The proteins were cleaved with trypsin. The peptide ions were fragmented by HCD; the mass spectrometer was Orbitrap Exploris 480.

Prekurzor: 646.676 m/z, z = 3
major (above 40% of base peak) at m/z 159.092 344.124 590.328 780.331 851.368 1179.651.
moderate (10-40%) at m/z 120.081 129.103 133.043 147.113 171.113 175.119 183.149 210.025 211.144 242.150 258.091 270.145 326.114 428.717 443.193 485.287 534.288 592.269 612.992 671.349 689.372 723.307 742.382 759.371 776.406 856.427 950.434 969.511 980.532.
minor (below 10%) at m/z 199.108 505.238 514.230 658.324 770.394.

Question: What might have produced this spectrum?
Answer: TPC[+57.0215]SSLLPLLNAHAATSGK - very high

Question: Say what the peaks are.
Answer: 147.113 (y1); 534.288 (y6); 671.349 (y7); 742.382 (y8); 428.717 (y9++); 1179.651 (y12); 590.328 (y12++); 612.992 (y18+++); 199.108 (b2); 759.371 (b7); 856.427 (b8); 969.511 (b9); 129.103 (y1-H2O); 171.113 (a2); 658.324 (PC[+57.0215]SSLL internal); 133.043 (C(cam) immonium)